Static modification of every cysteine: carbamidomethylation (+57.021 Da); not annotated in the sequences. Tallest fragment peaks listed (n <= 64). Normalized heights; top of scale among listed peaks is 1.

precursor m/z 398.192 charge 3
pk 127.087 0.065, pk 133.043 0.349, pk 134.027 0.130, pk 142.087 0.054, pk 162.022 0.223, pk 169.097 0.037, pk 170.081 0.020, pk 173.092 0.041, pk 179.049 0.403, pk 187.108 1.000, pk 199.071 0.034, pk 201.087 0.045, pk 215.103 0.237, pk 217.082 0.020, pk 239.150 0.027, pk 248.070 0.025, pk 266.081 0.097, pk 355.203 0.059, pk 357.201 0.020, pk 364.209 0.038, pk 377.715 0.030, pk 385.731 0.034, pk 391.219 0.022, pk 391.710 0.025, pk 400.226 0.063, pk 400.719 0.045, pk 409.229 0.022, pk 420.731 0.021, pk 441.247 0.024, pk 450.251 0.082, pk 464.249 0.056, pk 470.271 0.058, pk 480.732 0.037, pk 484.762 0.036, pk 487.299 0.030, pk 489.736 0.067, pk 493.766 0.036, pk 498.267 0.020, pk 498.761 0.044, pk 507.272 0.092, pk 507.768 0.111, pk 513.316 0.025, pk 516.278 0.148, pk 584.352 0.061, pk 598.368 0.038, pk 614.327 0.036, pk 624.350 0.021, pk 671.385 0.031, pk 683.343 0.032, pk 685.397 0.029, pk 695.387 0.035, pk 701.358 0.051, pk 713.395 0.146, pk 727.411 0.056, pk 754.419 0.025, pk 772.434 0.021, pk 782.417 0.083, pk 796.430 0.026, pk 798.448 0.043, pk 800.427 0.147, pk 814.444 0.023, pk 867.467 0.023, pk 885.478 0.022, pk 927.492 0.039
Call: DVVRKEAESC
Estimated probability: 99%
PTMs: only the fixed ones; Chemical formula: C47H81N15O19S; Intensity explained: 58%; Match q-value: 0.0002; Measured neutral mass: 1191.554 Da
Interpreted peaks: 179.05 -> y1+ +C; 266.08 -> y2+ +S; 489.74 -> y8++; 215.10 -> b2+ +DV; 470.27 -> b4+ +VR; 598.37 -> b5+ +K; 727.41 -> b6+ +E; 364.21 -> b6++; 798.45 -> b7+ +A; 927.49 -> b8+ +E; 464.25 -> b8++; 507.77 -> b9++ +S; 248.07 -> y2-H2O+; 480.73 -> y8-H2O++; 355.20 -> b6-H2O++; 498.76 -> b9-H2O++; 187.11 -> a2+; 173.09 -> int EA-CO; 199.07 -> int ES-H2O; 201.09 -> int EA; 217.08 -> int ES; 513.32 -> int VRKE; 133.04 -> immonium C(cam)

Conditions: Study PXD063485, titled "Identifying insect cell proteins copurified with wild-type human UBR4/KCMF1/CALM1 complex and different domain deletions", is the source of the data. The sample comes from Trichoplusia ni. The sample: strain: High Five cells; material: purified recombinant human UBR4/KCMF1/CALM1 complex with copurified insect proteins; extract: HisTrap affinity and size-exclusion purification. The peptides come from proteins digested with Asp-N. Measured on Orbitrap Exploris 480 (HCD).